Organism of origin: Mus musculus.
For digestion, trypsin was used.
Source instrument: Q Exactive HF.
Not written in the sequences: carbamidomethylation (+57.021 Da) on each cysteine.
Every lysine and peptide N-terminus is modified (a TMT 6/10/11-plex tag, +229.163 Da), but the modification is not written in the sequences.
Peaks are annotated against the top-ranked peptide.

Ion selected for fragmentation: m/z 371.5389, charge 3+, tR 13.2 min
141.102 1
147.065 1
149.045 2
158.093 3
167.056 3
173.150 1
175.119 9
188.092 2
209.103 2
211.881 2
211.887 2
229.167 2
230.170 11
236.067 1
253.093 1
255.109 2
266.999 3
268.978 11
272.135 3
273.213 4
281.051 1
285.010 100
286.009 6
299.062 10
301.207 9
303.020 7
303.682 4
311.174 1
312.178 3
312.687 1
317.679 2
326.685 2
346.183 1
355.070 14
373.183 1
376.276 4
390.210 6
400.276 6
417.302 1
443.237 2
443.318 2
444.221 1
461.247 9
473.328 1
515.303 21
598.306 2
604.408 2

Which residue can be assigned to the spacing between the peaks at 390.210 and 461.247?
The distance between the peaks is 71.037, which fits the residue mass of alanine (A), 71.037.

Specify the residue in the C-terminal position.
Arginine (R).

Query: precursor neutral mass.
1111.595 Da; that is (m/z − 1.00728) times 3.

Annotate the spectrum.
175.12 (y1), 390.21 (y3), 461.25 (y4), 598.31 (y5), 301.21 (b1), 400.28 (b2), 515.30 (b3), 326.69 (b4 2+), 158.09 (y1-NH3), 272.14 (y2-NH3), 373.18 (y3-NH3), 443.24 (y4-H2O), 444.22 (y4-NH3), 317.68 (b4-H2O 2+), 273.21 (a1), 230.17 (cleaved tag)

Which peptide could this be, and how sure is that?
#1 AVDHATNR: secure, 99%

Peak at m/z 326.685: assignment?
That peak, m/z 326.685, is b4 2+: the first 4 residues (AVDH), charge 2+.

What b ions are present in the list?
b1, b2, b3 and b4.

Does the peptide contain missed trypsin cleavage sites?
Zero missed sites.

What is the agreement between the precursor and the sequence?
The error is +1.0 ppm relative to the theoretical m/z of 371.5385.